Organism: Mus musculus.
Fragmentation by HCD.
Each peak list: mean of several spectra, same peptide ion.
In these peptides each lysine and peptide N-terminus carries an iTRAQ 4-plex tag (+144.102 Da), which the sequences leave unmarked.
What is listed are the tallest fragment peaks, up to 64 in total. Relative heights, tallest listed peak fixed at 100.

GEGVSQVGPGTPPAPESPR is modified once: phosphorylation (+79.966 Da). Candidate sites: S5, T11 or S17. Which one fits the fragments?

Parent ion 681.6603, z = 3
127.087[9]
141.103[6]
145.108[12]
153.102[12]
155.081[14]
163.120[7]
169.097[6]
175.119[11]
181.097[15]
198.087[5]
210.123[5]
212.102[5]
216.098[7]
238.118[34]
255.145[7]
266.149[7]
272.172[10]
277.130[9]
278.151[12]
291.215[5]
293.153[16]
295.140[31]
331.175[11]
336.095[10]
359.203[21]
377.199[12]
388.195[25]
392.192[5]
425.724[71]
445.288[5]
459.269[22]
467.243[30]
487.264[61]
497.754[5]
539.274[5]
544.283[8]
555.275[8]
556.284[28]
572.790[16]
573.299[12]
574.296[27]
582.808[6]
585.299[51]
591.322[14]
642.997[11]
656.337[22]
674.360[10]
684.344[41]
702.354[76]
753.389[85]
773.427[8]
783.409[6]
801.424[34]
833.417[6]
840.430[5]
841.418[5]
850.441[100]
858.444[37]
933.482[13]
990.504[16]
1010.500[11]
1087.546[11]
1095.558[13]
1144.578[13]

Site = T11; peptide = GEGVSQVGPGT[Phospho]PPAPESPR. Ion evidence (b6 at 702.354, b7 at 801.424 and b8 at 858.444) fits T11, not S5. When tested against y8(2+) at 425.724, y7 at 753.389 and y8 at 850.441, the placement at T11 holds and the placement at S17 does not.

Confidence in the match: secure, 99%
Interpreted peaks: 175.119 = y1, 272.172 = y2, 359.203 = y3, 585.299 = y5, 293.153 = y5(2+), 656.337 = y6, 753.389 = y7, 377.199 = y7(2+), 850.441 = y8, 425.724 = y8(2+), 331.175 = b2, 388.195 = b3, 487.264 = b4, 574.296 = b5, 702.354 = b6, 801.424 = b7, 858.444 = b8, 255.145 = y2-NH3, 833.417 = y8-NH3, 933.482 = y9-H3PO4, 467.243 = y9-H3PO4(2+), 990.504 = y10-H3PO4, 1087.546 = y11-H3PO4, 544.283 = y11-H3PO4(2+), 1144.578 = y12-H3PO4, 572.790 = y12-H3PO4(2+), 556.284 = b5-H2O, 684.344 = b6-H2O, 783.409 = b7-H2O, 840.430 = b8-H2O, 841.418 = b8-NH3, 1095.558 = b11-H3PO4, 459.269 = a4, 674.360 = a6, 773.427 = a7, 127.087 = internal GP-CO, 141.103 = internal PA-CO, 155.081 = internal GP, 169.097 = internal PA, 198.087 = internal SQ-H2O, 212.102 = internal GPG, 216.098 = internal SQ, 266.149 = internal PPA, 336.095 = internal PGT[Phospho], 145.108 = whole tag, 573.299 = y12-H3PO4(2+) 13C